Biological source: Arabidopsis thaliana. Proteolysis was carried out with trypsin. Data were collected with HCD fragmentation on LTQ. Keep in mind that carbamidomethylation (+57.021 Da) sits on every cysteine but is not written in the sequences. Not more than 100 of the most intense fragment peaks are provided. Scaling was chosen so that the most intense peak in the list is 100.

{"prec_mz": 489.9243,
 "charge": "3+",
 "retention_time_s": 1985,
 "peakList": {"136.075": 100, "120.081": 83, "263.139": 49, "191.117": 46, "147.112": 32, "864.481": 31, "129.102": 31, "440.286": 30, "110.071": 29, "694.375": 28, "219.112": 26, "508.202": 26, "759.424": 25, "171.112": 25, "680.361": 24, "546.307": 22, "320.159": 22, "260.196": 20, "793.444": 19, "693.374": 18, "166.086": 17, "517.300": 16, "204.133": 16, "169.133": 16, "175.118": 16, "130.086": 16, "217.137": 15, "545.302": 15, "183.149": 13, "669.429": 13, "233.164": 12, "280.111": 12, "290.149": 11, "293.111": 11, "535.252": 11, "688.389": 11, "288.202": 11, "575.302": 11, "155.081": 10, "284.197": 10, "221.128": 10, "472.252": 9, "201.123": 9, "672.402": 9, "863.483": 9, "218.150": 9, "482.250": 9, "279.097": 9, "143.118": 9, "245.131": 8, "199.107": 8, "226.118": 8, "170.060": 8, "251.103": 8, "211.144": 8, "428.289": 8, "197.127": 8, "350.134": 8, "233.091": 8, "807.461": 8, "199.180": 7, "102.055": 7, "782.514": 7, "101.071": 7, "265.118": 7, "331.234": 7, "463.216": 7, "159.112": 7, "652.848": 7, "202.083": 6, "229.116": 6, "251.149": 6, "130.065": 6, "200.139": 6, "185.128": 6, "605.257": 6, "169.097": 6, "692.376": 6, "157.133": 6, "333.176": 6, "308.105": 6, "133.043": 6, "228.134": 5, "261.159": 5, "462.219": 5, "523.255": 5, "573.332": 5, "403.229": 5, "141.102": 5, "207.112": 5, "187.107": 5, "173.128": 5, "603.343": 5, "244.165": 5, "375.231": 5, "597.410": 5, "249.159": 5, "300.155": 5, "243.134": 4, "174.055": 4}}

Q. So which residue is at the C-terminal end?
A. K, lysine.

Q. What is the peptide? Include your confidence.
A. YDLLHNSHLDLK (very high)

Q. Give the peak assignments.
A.
m/z 147.112: y1
m/z 260.196: y2
m/z 482.250: y8^2+
m/z 652.848: y11^2+
m/z 279.097: b2
m/z 129.102: y1-18
m/z 130.086: y1-17
m/z 251.103: a2
m/z 110.071: imm(H)
m/z 136.075: imm(Y)

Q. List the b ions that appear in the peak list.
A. b2.

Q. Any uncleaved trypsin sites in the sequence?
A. Zero missed sites.

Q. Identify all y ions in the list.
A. y1, y2, y8 and y11.